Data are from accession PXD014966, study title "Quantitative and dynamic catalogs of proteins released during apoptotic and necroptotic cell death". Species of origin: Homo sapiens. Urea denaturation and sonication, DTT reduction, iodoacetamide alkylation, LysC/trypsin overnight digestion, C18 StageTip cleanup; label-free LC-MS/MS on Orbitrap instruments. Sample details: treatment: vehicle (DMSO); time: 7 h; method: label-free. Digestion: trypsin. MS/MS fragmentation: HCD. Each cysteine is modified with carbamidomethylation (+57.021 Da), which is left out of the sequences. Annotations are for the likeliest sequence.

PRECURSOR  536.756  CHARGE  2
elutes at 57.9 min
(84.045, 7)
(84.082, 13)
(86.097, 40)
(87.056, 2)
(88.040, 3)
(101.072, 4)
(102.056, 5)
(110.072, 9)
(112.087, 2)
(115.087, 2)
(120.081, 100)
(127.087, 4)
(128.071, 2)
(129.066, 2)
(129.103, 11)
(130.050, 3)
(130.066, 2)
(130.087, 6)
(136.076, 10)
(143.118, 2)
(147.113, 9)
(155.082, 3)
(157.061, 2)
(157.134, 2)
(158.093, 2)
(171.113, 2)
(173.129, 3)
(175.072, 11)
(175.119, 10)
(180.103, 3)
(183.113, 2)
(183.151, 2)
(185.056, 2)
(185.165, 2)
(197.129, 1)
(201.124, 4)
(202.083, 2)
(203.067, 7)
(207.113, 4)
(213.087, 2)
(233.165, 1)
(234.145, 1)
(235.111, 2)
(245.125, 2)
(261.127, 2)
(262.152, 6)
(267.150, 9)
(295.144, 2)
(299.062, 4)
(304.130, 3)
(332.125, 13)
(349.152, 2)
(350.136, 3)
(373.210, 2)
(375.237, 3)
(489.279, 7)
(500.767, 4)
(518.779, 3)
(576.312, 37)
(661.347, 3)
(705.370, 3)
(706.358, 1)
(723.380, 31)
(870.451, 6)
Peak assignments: 120.081 immonium F, 86.097 immonium L/I, 576.312 y5, 723.380 y6, 332.125 b3-H2O, 175.072 a2, 175.119 y1, 267.150 internal FF-CO, 203.067 b2, 489.279 y4, 870.451 y7, 262.152 y2, 201.124 internal IS, 88.040 a1, 173.129 internal IS-CO, 375.237 y3, 705.370 y6-H2O, 350.136 b3, 202.083 internal SN, 87.056 immonium N, 112.087 immonium R-NH3, 185.056 b2-H2O, 245.125 y2-NH3, 158.093 y1-NH3, 295.144 internal FF, 183.113 internal IS-H2O, 349.152 internal FSN, 706.358 y6-NH3
Peptide call: DSFFSNISR (near certain, 99%)
Mods: none; Calculated mass: 1071.4985 Da; Intensity explained: 69%; Cleavages seen: 7 of 8; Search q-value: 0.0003; From protein: TBC1 domain family member 5 (TBC1D5, Q92609); Location: 563-571; Protein's organism: Homo sapiens; Neutral mass: 1071.497 Da; Order not fixed by the main ion series: D1-S2